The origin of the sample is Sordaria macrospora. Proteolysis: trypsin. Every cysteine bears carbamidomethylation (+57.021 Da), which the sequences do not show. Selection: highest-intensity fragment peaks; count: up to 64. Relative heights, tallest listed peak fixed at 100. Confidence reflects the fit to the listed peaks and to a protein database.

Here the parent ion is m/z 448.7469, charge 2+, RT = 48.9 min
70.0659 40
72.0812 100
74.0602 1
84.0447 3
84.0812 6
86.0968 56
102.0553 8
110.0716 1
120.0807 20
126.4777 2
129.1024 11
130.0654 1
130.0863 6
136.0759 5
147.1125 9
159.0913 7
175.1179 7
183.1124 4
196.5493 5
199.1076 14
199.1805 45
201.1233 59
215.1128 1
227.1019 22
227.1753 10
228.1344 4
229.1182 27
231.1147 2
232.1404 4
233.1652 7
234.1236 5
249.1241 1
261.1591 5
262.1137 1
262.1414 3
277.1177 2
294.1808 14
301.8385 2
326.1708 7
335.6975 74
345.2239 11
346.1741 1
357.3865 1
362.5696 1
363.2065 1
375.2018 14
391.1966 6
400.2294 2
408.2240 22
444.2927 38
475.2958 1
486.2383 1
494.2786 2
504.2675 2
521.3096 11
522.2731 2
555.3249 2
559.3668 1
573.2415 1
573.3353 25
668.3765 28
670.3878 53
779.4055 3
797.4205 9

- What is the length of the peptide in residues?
  The peptide is 7 residues long.

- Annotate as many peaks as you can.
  {"147.1125": "y1+", "294.1808": "y2+", "408.2240": "y3+", "521.3096": "y4+", "261.1591": "y4++", "668.3765": "y5+", "797.4205": "y6+", "229.1182": "b2+", "129.1024": "y1-H2O+", "130.0863": "y1-NH3+", "391.1966": "y3-NH3+", "779.4055": "y6-H2O+", "201.1233": "a2+", "228.1344": "internal IN", "249.1241": "internal EF-CO", "277.1177": "internal EF", "375.2018": "internal FIN", "522.2731": "internal FINF", "72.0812": "V immonium", "84.0447": "E-H2O immonium", "84.0812": "K-NH3 immonium", "86.0968": "L/I immonium", "102.0553": "E immonium", "120.0807": "F immonium"}

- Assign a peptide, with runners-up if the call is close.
  VEFINFK [99%]

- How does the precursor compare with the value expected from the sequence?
  We calculate m/z 448.7475, so the error is -1.2 ppm.

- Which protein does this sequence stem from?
  HECT-type E3 ubiquitin transferase (SMACR_06263, A0A8S8ZDN5), residues 2106 to 2112.

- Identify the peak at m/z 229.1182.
  The m/z 229.1182 peak is b2+, meaning the first 2 residues (VE), charge 1+.